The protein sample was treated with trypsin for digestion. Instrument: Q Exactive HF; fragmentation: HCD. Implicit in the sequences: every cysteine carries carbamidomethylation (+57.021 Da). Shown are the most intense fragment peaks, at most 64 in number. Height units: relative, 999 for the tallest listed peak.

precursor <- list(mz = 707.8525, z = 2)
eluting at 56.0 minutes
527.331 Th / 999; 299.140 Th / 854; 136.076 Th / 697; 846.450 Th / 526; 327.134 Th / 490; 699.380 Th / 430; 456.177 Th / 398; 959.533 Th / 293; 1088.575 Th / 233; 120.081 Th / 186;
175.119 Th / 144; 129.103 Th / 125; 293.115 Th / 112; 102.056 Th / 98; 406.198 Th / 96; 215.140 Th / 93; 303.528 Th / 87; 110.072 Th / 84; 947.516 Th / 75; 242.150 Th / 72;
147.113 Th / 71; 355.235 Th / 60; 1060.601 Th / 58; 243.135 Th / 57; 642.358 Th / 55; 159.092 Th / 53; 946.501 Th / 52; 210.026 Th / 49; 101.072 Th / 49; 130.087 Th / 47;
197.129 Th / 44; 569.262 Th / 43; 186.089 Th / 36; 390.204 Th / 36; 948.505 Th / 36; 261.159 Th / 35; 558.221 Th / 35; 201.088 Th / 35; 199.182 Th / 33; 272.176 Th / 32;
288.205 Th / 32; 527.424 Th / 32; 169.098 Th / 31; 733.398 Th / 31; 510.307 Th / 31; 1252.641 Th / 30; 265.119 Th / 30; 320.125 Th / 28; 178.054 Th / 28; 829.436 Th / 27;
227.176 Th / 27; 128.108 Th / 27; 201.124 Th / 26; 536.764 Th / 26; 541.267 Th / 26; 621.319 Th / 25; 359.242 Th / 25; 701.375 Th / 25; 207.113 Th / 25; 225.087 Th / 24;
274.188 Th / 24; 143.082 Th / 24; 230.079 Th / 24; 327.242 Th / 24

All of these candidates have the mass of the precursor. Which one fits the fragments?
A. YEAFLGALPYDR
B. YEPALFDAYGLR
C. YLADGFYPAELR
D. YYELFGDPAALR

D, YYELFGDPAALR. Matched ions (b and y): 2 for A, 3 for B, 2 for C and 12 for D.

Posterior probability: 0.99
What each peak is: 102.056 immonium E | 120.081 immonium F | 136.076 immonium Y | 143.082 int AA | 169.098 int PA | 175.119 y1 | 215.140 int EL-CO | 243.135 int EL | 261.159 int LF | 265.119 int YE-CO | 288.205 y2 | 293.115 int YE | 299.140 a2 | 320.125 int FGD | 327.134 b2 | 359.242 y3 | 390.204 int ELF | 406.198 int YEL | 456.177 b3 | 510.307 y5-NH3 | 527.331 y5 | 541.267 a4 | 569.262 b4 | 642.358 y6 | 699.380 y7 | 846.450 y8 | 959.533 y9 | 1088.575 y10